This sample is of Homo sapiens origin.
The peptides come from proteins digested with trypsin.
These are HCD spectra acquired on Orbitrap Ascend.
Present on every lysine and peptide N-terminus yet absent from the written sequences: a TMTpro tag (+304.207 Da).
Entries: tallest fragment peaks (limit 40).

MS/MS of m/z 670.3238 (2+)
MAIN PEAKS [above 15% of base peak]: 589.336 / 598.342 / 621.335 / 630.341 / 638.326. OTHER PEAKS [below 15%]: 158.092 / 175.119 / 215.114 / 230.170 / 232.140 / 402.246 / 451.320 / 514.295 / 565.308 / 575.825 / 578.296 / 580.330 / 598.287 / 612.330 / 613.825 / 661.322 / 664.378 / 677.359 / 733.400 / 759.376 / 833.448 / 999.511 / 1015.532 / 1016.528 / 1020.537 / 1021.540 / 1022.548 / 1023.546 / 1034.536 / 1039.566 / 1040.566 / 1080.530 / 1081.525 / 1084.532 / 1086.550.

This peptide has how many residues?
The peptide has 9 residues.

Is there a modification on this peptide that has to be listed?
Yes, it bears oxidation on M2 and phosphorylation on S3.

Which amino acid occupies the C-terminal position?
The residue is arginine (R).

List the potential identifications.
1. GM[+15.9949]S[+79.9663]VYGLGR - firm, 99%

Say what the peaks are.
m/z 158.092: y1-NH3
m/z 175.119: y1
m/z 215.114: y2-NH3
m/z 232.140: y2
m/z 402.246: y4
m/z 565.308: y5
m/z 578.296: b3-H3PO4
m/z 621.335: p-H3PO4++
m/z 638.326: p-CH4SO++
m/z 661.322: p-H2O++
m/z 664.378: y6
m/z 677.359: b4-H3PO4
m/z 733.400: y7-H3PO4

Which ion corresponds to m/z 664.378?
The peak at m/z 664.378 is the ion y6, which here means the last 6 residues (VYGLGR), charge 1+.

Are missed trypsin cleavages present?
No, none.

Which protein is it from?
Calponin-3 (CNN3, Q15417), residues 257 to 265.